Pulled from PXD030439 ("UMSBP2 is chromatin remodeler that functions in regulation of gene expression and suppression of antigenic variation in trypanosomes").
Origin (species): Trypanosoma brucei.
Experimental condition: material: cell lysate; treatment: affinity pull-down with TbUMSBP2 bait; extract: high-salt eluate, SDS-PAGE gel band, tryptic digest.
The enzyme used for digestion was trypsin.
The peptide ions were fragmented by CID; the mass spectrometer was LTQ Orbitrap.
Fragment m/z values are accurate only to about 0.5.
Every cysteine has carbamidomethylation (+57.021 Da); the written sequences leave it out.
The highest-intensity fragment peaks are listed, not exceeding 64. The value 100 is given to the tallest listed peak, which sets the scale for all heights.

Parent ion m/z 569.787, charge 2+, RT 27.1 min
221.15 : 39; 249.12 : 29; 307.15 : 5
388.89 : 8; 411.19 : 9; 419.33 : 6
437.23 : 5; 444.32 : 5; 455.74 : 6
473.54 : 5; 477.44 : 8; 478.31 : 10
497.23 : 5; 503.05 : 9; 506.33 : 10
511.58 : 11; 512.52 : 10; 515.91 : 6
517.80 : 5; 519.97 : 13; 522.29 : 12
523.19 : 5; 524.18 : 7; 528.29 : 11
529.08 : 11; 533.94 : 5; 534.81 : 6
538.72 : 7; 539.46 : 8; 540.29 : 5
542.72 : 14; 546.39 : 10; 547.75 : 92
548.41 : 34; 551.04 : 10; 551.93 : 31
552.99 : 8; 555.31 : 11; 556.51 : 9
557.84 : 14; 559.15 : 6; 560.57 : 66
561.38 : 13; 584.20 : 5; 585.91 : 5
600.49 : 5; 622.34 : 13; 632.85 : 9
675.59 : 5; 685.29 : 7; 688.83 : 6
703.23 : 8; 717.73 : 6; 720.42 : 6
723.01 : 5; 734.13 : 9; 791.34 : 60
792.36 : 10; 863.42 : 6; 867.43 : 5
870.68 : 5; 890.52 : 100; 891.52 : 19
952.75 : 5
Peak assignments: {"y4": 506.33, "y7 +GDI": 791.34, "y8 +V": 890.52, "b2 +TF": 249.12, "b8": 863.42, "a2": 221.15, "y6 or b7": 734.13, "prec-H2O++": 560.57, "y7 iso1": 792.36, "y8 iso1": 891.52}
Top candidate: TFVGDITEEK
Estimated probability: 0.98
Next best: none in contention
PTMs: none; Chemical formula: C50H79N11O19; Calculated monoisotopic mass: 1137.5554 Da; Share of listed intensity explained: 39%; Protein match: Putative rRNA methyltransferase (30M24.305, Q586Q7); Protein positions: 89-98